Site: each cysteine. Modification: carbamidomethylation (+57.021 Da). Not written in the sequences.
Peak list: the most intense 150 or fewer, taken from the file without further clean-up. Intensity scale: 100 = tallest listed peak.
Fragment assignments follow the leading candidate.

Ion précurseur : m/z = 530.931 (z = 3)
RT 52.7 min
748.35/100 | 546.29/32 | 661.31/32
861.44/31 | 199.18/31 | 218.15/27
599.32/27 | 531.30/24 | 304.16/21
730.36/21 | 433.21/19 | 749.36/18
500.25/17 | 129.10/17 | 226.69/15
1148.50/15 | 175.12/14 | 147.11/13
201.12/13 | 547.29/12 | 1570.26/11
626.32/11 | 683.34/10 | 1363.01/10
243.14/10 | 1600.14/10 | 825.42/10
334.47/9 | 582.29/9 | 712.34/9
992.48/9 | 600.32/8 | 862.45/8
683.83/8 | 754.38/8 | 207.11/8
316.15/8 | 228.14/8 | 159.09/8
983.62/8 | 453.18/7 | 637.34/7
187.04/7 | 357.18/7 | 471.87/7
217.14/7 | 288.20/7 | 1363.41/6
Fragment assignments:
- y6, 748.35
- y4, 546.29
- y5, 661.31
- y7, 861.44
- b5, 599.32
- y2, 304.16
- b6, 730.36
- y3, 433.21
- b4, 500.25
- y1, 175.12
- int IS, 201.12
- y4 13C, 547.29
- b2, 243.14
- b7-H2O, 825.42
- b5-NH3, 582.29
- b6-H2O, 712.34
- y8, 992.48
- b5 13C, 600.32
- int ISD, 316.15
- int QEV, 357.18
Proposed sequence: NKQEVMISDLEER [99%]
Mods: none | Calculated monoisotopic mass: 1589.7719 Da | Share of listed intensity explained: 56% | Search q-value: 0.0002 | Source protein: Myosin-10 (MYH10, P35580) | Location: 1030-1042 | Species: Homo sapiens | Observed mass: 1589.771 Da

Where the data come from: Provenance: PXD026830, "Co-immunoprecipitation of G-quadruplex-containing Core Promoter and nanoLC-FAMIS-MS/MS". Sampled organism(s): Homo sapiens. The sample: strain: HEK293T; material: nuclear extract; extract: pull-down with biotinylated G4-containing core promoter DNA; treatment: TMPyP4; dose: 20 µM. Enzymatic digestion was performed using trypsin. MS instrument: Orbitrap Exploris 480 | fragmentation: HCD.